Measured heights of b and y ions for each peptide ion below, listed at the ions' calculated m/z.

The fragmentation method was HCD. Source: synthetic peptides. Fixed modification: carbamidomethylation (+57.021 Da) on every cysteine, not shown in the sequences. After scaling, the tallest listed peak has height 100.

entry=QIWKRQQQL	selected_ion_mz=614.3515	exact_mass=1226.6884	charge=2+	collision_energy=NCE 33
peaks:
> 242.150 31 (b2)
> 428.229 8 (b3)
> 484.775 20 (b7^2)
> 493.780 27 (y7^2)
> 548.804 17 (b8^2)
> 672.379 35 (y5)
> 800.474 40 (y6)
> 986.553 100 (y7)

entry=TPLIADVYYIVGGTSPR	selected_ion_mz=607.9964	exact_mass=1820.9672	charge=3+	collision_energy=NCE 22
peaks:
> 272.172 1 (y2)
> 337.185 18 (y7^2)
> 359.204 5 (y3)
> 393.727 4 (y8^2)
> 460.251 5 (y4)
> 475.259 3 (y9^2)
> 517.273 29 (y5)
> 574.294 100 (y6)
> 673.363 43 (y7)
> 710.408 5 (b7)
> 786.447 7 (y8)
> 873.472 25 (b8)
> 949.510 1 (y9)
> 1036.535 41 (b9)
> 1149.619 26 (b10)

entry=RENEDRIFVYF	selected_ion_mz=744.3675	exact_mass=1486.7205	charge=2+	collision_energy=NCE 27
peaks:
> 166.086 35 (y1)
> 286.151 6 (b2)
> 329.150 54 (y2)
> 400.686 35 (b6^2)
> 457.228 7 (b7^2)
> 529.237 44 (b4)
> 530.762 24 (b8^2)
> 580.296 42 (b9^2)
> 644.263 89 (b5)
> 661.828 100 (b10^2)
> 844.472 91 (y6)
> 959.499 37 (y7)
> 1202.584 16 (y9)
> 1331.627 16 (y10)

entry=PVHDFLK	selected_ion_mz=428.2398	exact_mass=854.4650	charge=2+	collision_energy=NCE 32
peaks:
> 147.113 72 (y1)
> 197.128 24 (b2)
> 260.197 15 (y2)
> 298.645 8 (b5^2)
> 330.179 47 (y5^2)
> 334.187 12 (b3)
> 379.713 15 (y6^2)
> 407.265 31 (y3)
> 449.214 37 (b4)
> 522.292 37 (y4)
> 596.283 28 (b5)
> 659.351 100 (y5)
> 709.367 7 (b6)
> 758.420 44 (y6)

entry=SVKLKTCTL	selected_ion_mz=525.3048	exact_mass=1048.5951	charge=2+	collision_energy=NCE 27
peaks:
> 132.102 4 (y1)
> 187.108 22 (b2)
> 233.150 11 (y2)
> 315.203 4 (b3)
> 329.218 1 (b6^2)
> 393.180 5 (y3)
> 409.234 4 (b7^2)
> 428.287 15 (b4)
> 432.255 100 (y7^2)
> 459.758 15 (b8^2)
> 481.789 7 (y8^2)
> 494.228 6 (y4)
> 556.382 5 (b5)
> 622.323 24 (y5)
> 657.429 4 (b6)
> 735.407 49 (y6)
> 817.460 7 (b7)
> 863.502 57 (y7)
> 918.508 3 (b8)
> 962.570 1 (y8)

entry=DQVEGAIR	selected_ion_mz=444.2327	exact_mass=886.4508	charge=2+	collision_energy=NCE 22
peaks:
> 175.119 5 (y1)
> 244.093 100 (b2)
> 273.156 1 (y5^2)
> 288.203 4 (y2)
> 322.690 3 (y6^2)
> 343.161 20 (b3)
> 359.240 3 (y3)
> 386.719 2 (y7^2)
> 416.262 38 (y4)
> 472.204 5 (b4)
> 529.225 1 (b5)
> 545.304 80 (y5)
> 600.262 1 (b6)
> 644.373 93 (y6)
> 713.346 1 (b7)

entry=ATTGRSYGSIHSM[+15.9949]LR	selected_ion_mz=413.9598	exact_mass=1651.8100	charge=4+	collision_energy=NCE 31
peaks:
> 173.092 24 (b2)
> 175.119 17 (y1)
> 288.203 8 (y2)
> 330.168 59 (y5^2)
> 386.710 7 (y6^2)
> 430.226 7 (y7^2)
> 435.238 11 (y3)
> 441.559 2 (y11^3)
> 458.737 11 (y8^2)
> 460.566 30 (y12^3)
> 494.249 100 (y13^3)
> 522.270 73 (y4)
> 527.932 46 (y14^3)
> 540.269 2 (y9^2)
> 583.785 3 (y10^2)
> 659.329 31 (y5)
> 690.346 2 (y12^2)
> 740.870 2 (y13^2)
> 772.413 1 (y6)
> 859.445 2 (y7)

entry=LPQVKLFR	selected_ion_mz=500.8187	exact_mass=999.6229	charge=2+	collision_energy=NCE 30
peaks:
> 175.119 4 (y1)
> 211.144 4 (b2)
> 282.187 1 (y4^2)
> 322.187 2 (y2)
> 331.721 1 (y5^2)
> 339.203 2 (b3)
> 395.750 4 (y6^2)
> 435.271 6 (y3)
> 438.271 2 (b4)
> 444.277 100 (y7^2)
> 563.366 11 (y4)
> 566.366 1 (b5)
> 662.435 15 (y5)
> 679.450 1 (b6)
> 790.493 15 (y6)
> 826.519 1 (b7)
> 887.546 5 (y7)

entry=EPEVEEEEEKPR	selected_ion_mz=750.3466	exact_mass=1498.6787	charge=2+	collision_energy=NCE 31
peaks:
> 175.119 42 (y1)
> 227.103 11 (b2)
> 272.172 43 (y2)
> 356.145 11 (b3)
> 400.267 20 (y3)
> 523.243 9 (y8^2)
> 529.309 15 (y4)
> 572.778 9 (y9^2)
> 685.825 30 (y11^2)
> 787.394 30 (y6)
> 916.437 66 (y7)
> 1045.480 100 (y8)
> 1144.548 32 (y9)
> 1273.591 10 (y10)

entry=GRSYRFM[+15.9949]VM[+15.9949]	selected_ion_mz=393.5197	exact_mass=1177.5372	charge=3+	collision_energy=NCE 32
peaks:
> 166.053 65 (y1)
> 214.130 6 (b2)
> 265.122 9 (y2)
> 301.162 8 (b3)
> 310.667 68 (b5^2)
> 384.201 75 (b6^2)
> 457.719 100 (b7^2)
> 464.225 7 (b4)
> 507.253 6 (b8^2)

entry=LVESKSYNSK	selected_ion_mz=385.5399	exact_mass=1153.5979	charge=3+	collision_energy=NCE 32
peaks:
> 147.113 91 (y1)
> 213.160 17 (b2)
> 234.145 40 (y2)
> 348.188 26 (y3)
> 363.693 10 (y6^2)
> 407.209 25 (y7^2)
> 511.251 22 (y4)
> 557.329 8 (b5)
> 598.283 100 (y5)
> 726.378 12 (y6)
> 813.410 36 (y7)
> 942.453 10 (y8)

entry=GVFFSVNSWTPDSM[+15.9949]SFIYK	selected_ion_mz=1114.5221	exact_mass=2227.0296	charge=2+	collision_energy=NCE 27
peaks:
> 147.113 5 (y1)
> 157.097 1 (b2)
> 304.166 26 (b3)
> 310.176 22 (y2)
> 423.260 11 (y3)
> 451.234 7 (b4)
> 538.266 11 (b5)
> 570.329 3 (y4)
> 637.334 10 (b6)
> 657.361 7 (y5)
> 751.377 4 (b7)
> 804.396 5 (y6)
> 838.409 7 (b8)
> 891.428 11 (y7)
> 1006.455 9 (y8)
> 1024.489 4 (b9)
> 1036.477 1 (y17^2)
> 1103.508 100 (y9)
> 1125.536 5 (b10)
> 1204.555 62 (y10)
> 1390.635 26 (y11)
> 1477.667 22 (y12)
> 1591.710 28 (y13)
> 1690.778 6 (y14)
> 1777.810 7 (y15)

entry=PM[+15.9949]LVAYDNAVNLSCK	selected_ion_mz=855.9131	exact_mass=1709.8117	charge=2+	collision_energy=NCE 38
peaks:
> 147.113 6 (y1)
> 245.095 100 (b2)
> 307.143 21 (y2)
> 358.180 45 (b3)
> 394.175 26 (y3)
> 457.248 9 (b4)
> 507.260 9 (y4)
> 528.285 5 (b5)
> 621.302 23 (y5)
> 691.348 2 (b6)
> 720.371 10 (y6)
> 791.408 4 (y7)
> 806.375 2 (b7)
> 905.451 5 (y8)
> 920.418 2 (b8)
> 991.455 2 (b9)
> 1020.478 5 (y9)
> 1183.541 4 (y10)
> 1254.578 8 (y11)
> 1353.647 2 (y12)